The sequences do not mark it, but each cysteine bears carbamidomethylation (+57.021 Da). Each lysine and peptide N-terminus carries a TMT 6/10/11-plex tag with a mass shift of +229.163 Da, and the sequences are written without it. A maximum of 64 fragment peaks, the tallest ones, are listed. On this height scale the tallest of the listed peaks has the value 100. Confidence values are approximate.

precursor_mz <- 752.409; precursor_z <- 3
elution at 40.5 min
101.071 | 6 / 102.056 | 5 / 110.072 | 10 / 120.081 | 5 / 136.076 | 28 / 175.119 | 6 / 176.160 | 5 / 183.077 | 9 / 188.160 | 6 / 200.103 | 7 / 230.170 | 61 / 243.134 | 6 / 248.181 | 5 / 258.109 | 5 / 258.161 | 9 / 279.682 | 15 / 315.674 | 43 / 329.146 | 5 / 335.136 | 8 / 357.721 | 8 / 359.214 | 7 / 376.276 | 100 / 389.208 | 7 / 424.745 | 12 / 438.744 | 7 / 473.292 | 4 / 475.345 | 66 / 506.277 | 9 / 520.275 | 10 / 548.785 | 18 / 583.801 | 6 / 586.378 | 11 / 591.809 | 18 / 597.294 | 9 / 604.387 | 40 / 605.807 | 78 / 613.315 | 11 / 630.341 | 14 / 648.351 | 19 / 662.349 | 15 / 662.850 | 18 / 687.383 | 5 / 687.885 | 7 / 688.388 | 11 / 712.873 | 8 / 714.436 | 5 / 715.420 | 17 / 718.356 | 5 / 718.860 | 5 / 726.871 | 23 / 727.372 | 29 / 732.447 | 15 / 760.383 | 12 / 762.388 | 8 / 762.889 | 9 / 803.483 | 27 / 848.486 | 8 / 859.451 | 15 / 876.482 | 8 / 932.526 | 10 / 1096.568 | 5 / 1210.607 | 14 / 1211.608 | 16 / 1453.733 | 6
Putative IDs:
- ERDFVYGNLEAQEVK - 0.99
PTMs: only the fixed ones
Calculated mass: 2254.1999 Da
Matched intensity: 84%
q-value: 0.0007
Protein: F-box only protein 40 (Fbxo40, P62932)
Protein positions: 332-346
Taxon: Mus musculus
Stretches of unproven order: none
Peak assignments: 376.276 (y1), 605.807 (b8++), 475.345 (y2), 230.170 (cleaved tag), 315.674 (b3++), 604.387 (y3), 727.372 (b10++ 13C), 136.076 (Y immonium), 803.483 (y5), 726.871 (b10++), 662.850 (b9++ 13C), 548.785 (b7++), 715.420 (y4-NH3), 1211.608 (b8 13C), 732.447 (y4), 859.451 (b5-NH3), 662.349 (b9++), 1210.607 (b8), 630.341 (b3), 760.383 (b4-NH3), 586.378 (y3-H2O), 613.315 (b3-NH3), 932.526 (y6), 520.275 (b6++), 597.294 (b8-NH3++), 258.161 (b2++), 762.889 (b11++ 13C), 848.486 (a5), 357.721 (y4-H2O++), 762.388 (b11++), 335.136 (internal-YGN), 876.482 (b5), 200.103 (internal-AQ), 438.744 (b5++), 389.208 (b4++), 359.214 (b1), 101.071 (Q immonium), 243.134 (internal-LE), 258.109 (internal-QE), 1096.568 (b7), 120.081 (F immonium), 718.860 (b10-NH3++ 13C), 102.056 (E immonium), 718.356 (b10-NH3++), 714.436 (y4-H2O), 329.146 (internal-EAQ)

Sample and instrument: Organism: Mus musculus. enzyme=trypsin. The mass spectrometer used was Q Exactive, with HCD as the fragmentation method.